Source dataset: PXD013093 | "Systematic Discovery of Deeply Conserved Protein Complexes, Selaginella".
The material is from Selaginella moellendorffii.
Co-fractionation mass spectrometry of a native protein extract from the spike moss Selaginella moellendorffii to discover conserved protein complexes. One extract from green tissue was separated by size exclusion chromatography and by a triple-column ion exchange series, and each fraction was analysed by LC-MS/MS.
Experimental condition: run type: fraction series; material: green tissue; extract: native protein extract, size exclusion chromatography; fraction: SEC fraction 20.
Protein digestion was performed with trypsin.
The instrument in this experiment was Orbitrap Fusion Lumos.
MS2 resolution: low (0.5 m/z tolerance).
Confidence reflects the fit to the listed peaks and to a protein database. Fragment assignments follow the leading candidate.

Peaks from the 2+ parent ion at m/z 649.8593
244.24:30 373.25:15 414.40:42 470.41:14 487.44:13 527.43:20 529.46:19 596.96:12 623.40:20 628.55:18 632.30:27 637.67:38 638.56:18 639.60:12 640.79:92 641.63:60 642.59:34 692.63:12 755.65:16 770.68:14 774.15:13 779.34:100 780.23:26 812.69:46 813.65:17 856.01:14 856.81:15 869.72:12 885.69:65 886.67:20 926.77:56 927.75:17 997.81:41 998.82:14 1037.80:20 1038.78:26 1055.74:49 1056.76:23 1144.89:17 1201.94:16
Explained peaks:
- 244.24: y(2) +PK
- 414.40: y(4) +GL
- 529.46: y(5) +D
- 642.59: y(6) +L
- 755.65: y(7) +L
- 812.69: y(8) +G
- 926.77: y(9) +N
- 997.81: y(10) +A
- 1144.89: y(11) +F
- 1201.94: y(12) +G
- 373.25: b(4)
- 487.44: b(5) +N
- 770.68: b(8) +GLL
- 885.69: b(9) +D
- 1055.74: b(11) +GL
- 470.41: b(5)-NH3
- 527.43: b(6)-NH3
- 1037.80: b(11)-H2O
- 1038.78: b(11)-NH3
- 640.79: precursor-H2O²⁺
- 813.65: y(8) isotope
- 886.67: b(9) isotope
- 927.75: y(9) isotope
- 998.82: y(10) isotope
- 1056.76: b(11) isotope
Proposed sequence: PGFANGLLDGLPK
Certainty: 99%
PTMs: none
Molecular formula: C60H95N15O17
Theoretical neutral mass: 1297.7030 Da
Mass error: +0.8 ppm
Share of listed intensity explained: 65%
Backbone bonds with an ion: 10 of 12
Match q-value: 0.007
Neutral mass: 1297.704 Da
Order not shown by the fragments: G10-L11, P12-K13